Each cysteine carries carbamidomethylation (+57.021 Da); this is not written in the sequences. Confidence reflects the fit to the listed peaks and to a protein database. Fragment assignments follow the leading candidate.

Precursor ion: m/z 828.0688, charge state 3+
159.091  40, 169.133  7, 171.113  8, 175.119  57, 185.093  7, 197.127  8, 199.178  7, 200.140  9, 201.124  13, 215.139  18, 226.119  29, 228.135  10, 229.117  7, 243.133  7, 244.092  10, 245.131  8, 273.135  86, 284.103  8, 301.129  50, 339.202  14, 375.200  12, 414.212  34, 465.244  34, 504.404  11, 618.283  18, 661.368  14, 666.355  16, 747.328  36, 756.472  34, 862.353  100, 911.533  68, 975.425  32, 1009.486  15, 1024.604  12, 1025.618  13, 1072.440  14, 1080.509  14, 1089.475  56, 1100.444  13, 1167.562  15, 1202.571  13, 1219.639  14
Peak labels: 159.091 (Imm-W) | 175.119 (y1) | 200.140 (int(LN-CO)) | 201.124 (int(SL)) | 228.135 (int(LN)) | 229.117 (int(LD)) | 244.092 (int(EN)) | 273.135 (a2) | 284.103 (b2-NH3) | 301.129 (b2) | 375.200 (y3) | 414.212 (b3) | 465.244 (int(DLVH)) | 618.283 (y5) | 747.328 (y6) | 862.353 (y7) | 975.425 (y8) | 1072.440 (y9-NH3) | 1080.509 (b9) | 1089.475 (y9) | 1167.562 (b10) | 1202.571 (y10)
Leading candidate: NWLDLVHAMSLLNIDENEAER [99%]
Chemical formula: C107H168N30O36S
Backbone bonds with an ion: 12 of 20
From protein: Pyruvate ferredoxin/flavodoxin oxidoreductase family protein (SPO1873, Q5LS95)
Position in protein: 285-305
Precursor neutral mass: 2481.185 Da
Residues whose order the peaks leave open: N1-W2, D4-M9, N17-E18, A19-E20

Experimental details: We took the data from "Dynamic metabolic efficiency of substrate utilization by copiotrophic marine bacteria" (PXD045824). Organisms in this study: Alteromonas macleodii and Ruegeria pomeroyi DSS-3. Enzyme used for proteolysis: trypsin. The spectra were recorded on Orbitrap Fusion.